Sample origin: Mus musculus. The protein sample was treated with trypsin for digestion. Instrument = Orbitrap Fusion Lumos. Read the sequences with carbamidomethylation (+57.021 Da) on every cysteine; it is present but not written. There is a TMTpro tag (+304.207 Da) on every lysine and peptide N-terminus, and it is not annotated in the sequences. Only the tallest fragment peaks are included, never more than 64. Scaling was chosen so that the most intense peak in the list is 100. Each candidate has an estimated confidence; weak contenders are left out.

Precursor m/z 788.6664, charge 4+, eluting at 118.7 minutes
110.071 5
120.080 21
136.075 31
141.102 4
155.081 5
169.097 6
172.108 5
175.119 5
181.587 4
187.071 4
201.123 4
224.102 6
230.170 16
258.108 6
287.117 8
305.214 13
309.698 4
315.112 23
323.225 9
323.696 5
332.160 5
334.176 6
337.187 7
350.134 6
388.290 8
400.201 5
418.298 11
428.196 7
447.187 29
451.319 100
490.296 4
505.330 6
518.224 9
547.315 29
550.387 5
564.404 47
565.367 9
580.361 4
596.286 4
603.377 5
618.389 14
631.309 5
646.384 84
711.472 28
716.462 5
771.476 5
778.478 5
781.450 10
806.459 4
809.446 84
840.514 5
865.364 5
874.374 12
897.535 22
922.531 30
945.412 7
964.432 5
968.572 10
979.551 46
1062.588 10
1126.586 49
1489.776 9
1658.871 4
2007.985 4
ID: GQGVYLGM[+15.9949]PGCLPAYDALAGEFIK - firm
Formula: C131[13C]14H225N29[15N]4O40S2; Cleavages seen: 13 of 23; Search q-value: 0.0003; Protein match: Endoplasmic reticulum resident protein 29 (Erp29, P57759); Protein's organism: Mus musculus
Fragment annotation:
* 120.080 = imm F
* 136.075 = imm Y
* 141.102 = internal PA-CO
* 155.081 = internal PG
* 169.097 = internal PA
* 187.071 = internal DA
* 258.108 = internal AGE
* 305.214 = intact tag
* 315.112 = internal PGC
* 332.160 = internal PAY
* 334.176 = internal YLG
* 350.134 = internal AYD
* 428.196 = internal PGCL
* 447.187 = internal PAYD
* 451.319 = y1
* 490.296 = b2
* 518.224 = internal PAYDA
* 547.315 = b3
* 564.404 = y2
* 596.286 = internal PGCLPA
* 618.389 = a4
* 631.309 = internal PAYDAL
* 646.384 = b4
* 711.472 = y3
* 781.450 = a5
* 809.446 = b5
* 840.514 = y4
* 897.535 = y5
* 922.531 = b6
* 968.572 = y6
* 979.551 = b7
* 1062.588 = b8-CH4SO
* 1126.586 = b8
* 1489.776 = b12-CH4SO